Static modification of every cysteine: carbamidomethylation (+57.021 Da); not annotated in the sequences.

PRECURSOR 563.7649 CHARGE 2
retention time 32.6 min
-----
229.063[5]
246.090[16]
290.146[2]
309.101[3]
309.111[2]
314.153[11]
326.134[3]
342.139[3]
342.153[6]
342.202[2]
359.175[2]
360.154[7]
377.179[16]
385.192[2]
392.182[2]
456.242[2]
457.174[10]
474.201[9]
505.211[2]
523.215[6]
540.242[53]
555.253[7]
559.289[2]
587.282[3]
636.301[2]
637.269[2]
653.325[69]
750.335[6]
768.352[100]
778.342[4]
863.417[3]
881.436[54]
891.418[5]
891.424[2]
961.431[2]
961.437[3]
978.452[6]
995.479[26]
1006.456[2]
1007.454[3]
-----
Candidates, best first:
#1 MNIDLYSDR, probability 0.99
Formula: C47H75N13O17S | Explained intensity: 87% | Bond coverage: 7 of 8 | From protein: Chaperone protein ClpB (clpB, Q9A9T4) | Residues: 1-9 | Order not fixed by the main ion series: D8-R9
Ions assigned: 290.146 y2, 377.179 y3, 540.242 y4, 653.325 y5, 768.352 y6, 881.436 y7, 995.479 y8, 246.090 b2, 359.175 b3, 474.201 b4, 587.282 b5, 360.154 y3-NH3, 523.215 y4-NH3, 636.301 y5-NH3, 863.417 y7-H2O, 978.452 y8-NH3, 229.063 b2-NH3, 457.174 b4-NH3, 559.289 a5, 555.253 prec-NH3(2+), 342.202 internal IDL, 392.182 internal DLY, 456.242 internal NIDL

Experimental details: Sample origin: Caulobacter vibrioides NA1000. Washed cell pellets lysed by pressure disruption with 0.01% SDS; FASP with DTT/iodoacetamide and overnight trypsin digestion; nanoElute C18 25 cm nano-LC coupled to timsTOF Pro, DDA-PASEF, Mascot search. Experimental condition: strain: NA1000; material: whole cells. Cleavage enzyme: trypsin. Which instrument? timsTOF Pro.